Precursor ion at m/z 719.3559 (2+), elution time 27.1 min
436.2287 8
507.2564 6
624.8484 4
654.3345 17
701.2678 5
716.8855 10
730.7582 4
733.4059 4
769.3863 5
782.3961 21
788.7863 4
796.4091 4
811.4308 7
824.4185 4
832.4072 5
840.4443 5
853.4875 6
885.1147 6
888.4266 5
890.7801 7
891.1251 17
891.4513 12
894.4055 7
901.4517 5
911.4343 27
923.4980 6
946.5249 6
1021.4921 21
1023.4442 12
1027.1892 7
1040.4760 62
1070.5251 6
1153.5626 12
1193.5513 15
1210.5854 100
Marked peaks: 436.23 y3, 654.33 y5, 782.40 y6, 911.43 y7, 1040.48 y8, 1153.56 y9, 1210.59 y10, 894.41 y7-NH3, 1023.44 y8-NH3, 1193.55 y10-NH3
Leading candidate: NLGIEEQFARFN (99%)
Modifications: none; Formula: C64H96N18O20; Calculated mass: 1436.7048 Da; Mass error: -5.3 ppm; Share of listed intensity explained: 62%; Bond coverage: 7 of 11; Cleavage: one end was not made by the enzyme; Order not fixed by the main ion series: N1-L2, F8-A9, R10-N12

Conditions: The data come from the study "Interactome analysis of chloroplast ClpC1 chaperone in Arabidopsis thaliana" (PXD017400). Derived from Arabidopsis thaliana. The sample: material: rosette leaf, StrepTactin affinity eluate. Digested with trypsin. Recorded on Q Exactive.